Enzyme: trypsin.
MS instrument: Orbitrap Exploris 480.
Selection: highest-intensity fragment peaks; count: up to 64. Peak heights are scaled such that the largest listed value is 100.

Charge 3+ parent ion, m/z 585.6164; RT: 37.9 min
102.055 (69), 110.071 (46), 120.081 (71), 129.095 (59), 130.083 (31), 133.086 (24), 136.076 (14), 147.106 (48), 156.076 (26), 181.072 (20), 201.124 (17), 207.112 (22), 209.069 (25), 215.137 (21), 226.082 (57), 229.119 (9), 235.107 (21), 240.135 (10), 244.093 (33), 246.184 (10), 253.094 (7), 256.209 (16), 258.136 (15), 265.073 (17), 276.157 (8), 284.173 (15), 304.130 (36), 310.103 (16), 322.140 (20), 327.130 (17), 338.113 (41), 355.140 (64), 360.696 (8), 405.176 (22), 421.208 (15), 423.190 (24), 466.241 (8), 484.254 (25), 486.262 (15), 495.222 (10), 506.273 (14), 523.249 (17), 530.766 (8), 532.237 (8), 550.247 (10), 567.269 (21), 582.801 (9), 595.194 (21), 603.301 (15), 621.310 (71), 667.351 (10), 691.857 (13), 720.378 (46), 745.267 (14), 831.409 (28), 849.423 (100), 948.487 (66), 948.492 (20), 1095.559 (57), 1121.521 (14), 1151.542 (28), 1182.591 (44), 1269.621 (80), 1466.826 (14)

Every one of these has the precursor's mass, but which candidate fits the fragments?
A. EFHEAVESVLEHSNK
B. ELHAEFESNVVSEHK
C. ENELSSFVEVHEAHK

Best fit: C
Matched b and y ion counts: 0 for A, 2 for B and 12 for C.

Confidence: 0.99
Annotated peaks: 102.055 (a(1)); 110.071 (immonium H); 120.081 (immonium F); 201.124 (internal LS); 207.112 (internal SF-28); 226.082 (b(2)-18); 229.119 (internal VE); 235.107 (internal SF); 244.093 (b(2)); 284.173 (y(2)); 304.130 (internal SSF-18); 322.140 (internal SSF); 360.696 (y(6)^2+); 421.208 (internal SSFV); 466.241 (y(4)-18); 484.254 (y(4)); 495.222 (internal EVHE); 603.301 (y(5)-18); 621.310 (y(5)); 691.857 (y(12)^2+); 720.378 (y(6)); 831.409 (y(7)-18); 849.423 (y(7)); 948.492 (y(8)); 1095.559 (y(9)); 1182.591 (y(10)); 1269.621 (y(11))